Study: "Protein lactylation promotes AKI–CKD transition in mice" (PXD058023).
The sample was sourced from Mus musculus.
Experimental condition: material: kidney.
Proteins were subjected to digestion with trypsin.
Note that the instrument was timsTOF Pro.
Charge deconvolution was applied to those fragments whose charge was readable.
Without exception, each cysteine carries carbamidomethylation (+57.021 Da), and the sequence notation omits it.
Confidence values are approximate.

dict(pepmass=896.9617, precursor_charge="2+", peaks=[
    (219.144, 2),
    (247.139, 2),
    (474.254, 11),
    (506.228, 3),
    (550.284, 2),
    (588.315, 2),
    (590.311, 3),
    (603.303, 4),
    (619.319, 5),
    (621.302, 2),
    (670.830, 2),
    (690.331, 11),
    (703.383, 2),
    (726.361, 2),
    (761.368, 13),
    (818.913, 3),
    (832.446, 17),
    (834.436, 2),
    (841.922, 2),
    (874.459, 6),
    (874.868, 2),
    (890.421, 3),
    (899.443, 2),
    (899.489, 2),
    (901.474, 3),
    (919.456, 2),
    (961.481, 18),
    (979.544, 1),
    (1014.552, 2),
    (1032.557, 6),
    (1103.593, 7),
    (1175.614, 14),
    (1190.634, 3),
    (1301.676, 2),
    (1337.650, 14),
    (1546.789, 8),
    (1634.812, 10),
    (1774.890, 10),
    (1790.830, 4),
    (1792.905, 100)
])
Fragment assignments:
mz,ion
474.254,y4
588.315,y10 2+
603.303,y5
690.331,y6
761.368,y7
832.446,b6
874.459,y8
901.474,b7-H2O
961.481,y9
1014.552,b8-H2O
1032.557,b8
1103.593,b9
1175.614,y10
1190.634,b10
1301.676,b11-H2O
1546.789,y13
Match: FVEEIK[hydroxyisobutyryl]SIASEPTEK [fairly confident, 90%]
PTMs: hydroxyisobutyrylation on K6 | Chemical formula: C80H129N17O29 | Monoisotopic mass: 1791.9142 Da | Share of listed intensity explained: 41% | Cleavages seen: 8 of 14 | Species: Mus musculus | Neutral mass: 1791.909 Da